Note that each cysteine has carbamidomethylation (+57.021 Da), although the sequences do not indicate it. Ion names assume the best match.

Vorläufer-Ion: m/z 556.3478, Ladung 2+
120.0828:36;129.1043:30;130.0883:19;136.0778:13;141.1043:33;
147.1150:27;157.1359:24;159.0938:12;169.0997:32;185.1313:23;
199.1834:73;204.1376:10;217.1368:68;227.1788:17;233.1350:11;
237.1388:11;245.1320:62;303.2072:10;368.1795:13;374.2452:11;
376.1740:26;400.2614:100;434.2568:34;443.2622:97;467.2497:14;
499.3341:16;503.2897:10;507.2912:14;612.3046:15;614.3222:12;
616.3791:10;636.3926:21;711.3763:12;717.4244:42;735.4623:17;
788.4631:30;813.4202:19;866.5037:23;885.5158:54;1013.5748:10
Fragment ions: y1 +K = 147.1150 | y2 +G = 204.1376 | y4 +LG = 374.2452 | y5 +E = 503.2897 | y6 +L = 616.3791 | y7 +T = 717.4244 | y8 +A = 788.4631 | y9 +P = 885.5158 | y9^2 = 443.2622 | b2 +LI = 227.1788 | y1-H2O = 129.1043 | y1-NH3 = 130.0883 | y9-H2O^2 = 434.2568 | a2 = 199.1834
Proposed peptide: LIPATLELGGK (confidence 0.99)
PTMs: none | Chemical formula: C51H90N12O15 | Calculated monoisotopic mass: 1110.6649 Da | Error: +14.5 ppm | Explained intensity: 42% | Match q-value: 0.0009 | Protein's organism: Brochothrix thermosphacta | Order not shown by the fragments: L8-G9

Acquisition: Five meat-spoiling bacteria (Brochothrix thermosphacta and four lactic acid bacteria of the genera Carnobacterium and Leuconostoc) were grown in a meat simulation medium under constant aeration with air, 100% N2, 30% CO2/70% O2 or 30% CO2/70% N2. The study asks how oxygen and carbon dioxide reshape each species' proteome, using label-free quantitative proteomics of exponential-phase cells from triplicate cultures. Experimental condition: material: bacterial cells; medium: meat simulation medium; time: exponential growth phase. The proteins were cleaved with trypsin. For these measurements the instrument was Q Exactive HF-X and fragmentation was done by HCD.